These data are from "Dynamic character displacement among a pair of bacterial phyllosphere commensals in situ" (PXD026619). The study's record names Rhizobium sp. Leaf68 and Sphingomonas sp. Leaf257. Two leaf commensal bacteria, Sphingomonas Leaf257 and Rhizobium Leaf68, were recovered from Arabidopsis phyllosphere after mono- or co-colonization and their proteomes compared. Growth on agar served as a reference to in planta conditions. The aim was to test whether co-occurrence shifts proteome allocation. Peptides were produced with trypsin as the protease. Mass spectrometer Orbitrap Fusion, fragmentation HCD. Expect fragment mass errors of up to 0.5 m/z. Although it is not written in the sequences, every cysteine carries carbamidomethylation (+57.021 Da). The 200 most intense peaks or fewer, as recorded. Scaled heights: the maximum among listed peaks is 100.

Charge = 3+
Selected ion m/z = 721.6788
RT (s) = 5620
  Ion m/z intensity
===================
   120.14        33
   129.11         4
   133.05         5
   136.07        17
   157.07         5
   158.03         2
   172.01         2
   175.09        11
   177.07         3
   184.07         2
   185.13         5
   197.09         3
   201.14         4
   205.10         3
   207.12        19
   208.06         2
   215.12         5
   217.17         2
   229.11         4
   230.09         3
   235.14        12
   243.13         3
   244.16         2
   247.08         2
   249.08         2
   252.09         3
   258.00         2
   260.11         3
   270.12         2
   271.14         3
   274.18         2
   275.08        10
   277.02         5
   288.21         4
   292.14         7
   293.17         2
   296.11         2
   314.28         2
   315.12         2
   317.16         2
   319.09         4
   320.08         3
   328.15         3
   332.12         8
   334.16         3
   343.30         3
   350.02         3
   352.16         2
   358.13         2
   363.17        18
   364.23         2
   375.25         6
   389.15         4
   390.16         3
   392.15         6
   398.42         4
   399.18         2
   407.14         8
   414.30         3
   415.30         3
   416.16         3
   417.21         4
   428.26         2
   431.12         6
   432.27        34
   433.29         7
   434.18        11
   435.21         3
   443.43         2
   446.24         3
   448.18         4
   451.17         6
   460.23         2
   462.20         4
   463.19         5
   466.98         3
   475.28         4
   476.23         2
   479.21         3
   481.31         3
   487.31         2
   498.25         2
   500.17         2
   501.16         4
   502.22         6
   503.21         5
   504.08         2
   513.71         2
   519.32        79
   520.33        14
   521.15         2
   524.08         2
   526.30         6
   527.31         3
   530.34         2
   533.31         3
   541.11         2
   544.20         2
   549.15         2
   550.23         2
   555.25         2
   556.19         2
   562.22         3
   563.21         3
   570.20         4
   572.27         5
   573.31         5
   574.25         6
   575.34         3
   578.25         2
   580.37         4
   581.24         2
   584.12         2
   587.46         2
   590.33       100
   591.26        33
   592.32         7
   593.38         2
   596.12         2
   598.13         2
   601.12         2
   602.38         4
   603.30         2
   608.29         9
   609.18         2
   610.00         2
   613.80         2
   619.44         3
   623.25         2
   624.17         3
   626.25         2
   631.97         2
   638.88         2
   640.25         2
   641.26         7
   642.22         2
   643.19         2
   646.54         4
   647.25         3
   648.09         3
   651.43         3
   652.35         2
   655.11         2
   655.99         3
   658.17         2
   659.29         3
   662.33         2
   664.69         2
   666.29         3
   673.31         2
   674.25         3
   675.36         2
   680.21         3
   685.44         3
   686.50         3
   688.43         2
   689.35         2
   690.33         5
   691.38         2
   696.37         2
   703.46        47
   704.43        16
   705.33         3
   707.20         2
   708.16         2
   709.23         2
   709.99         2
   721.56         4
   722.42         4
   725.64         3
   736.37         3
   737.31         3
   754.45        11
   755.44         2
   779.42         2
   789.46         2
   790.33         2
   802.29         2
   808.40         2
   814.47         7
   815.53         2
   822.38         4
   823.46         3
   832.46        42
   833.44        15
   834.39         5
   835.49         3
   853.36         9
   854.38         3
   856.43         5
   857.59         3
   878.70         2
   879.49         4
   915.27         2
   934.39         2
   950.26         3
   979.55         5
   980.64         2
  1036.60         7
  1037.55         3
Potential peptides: {"AYQYDLVCNGFEIASGSIR": "99%"}
Theoretical neutral mass: 2162.0103 Da
Cleavages seen: 16 of 18
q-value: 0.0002
Protein match: Aspartate--tRNA(Asp/Asn) ligase (aspS, A0ABU5LL13)
Residues: 475-493
Precursor neutral mass: 2162.015 Da
Fragment ions: {"120.14": "imm(F)", "136.07": "imm(Y)", "175.09": "y(1)", "207.12": "a(2)", "235.14": "b(2)", "288.21": "y(2)", "363.17": "b(3)", "364.23": "b(3) 13C", "375.25": "y(3)", "432.27": "y(4)", "433.29": "y(4) 13C", "519.32": "y(5)", "520.33": "y(5) 13C", "526.30": "b(4)", "527.31": "b(4) 13C", "590.33": "y(6)", "591.26": "y(6) 13C", "641.26": "b(5)", "642.22": "b(5) 13C", "703.46": "y(7)", "704.43": "y(7) 13C", "754.45": "b(6)", "755.44": "b(6) 13C", "832.46": "y(8)", "833.44": "y(8) 13C", "853.36": "b(7)", "854.38": "b(7) 13C", "979.55": "y(9)", "980.64": "y(9) 13C", "1036.60": "y(10)", "1037.55": "y(10) 13C"}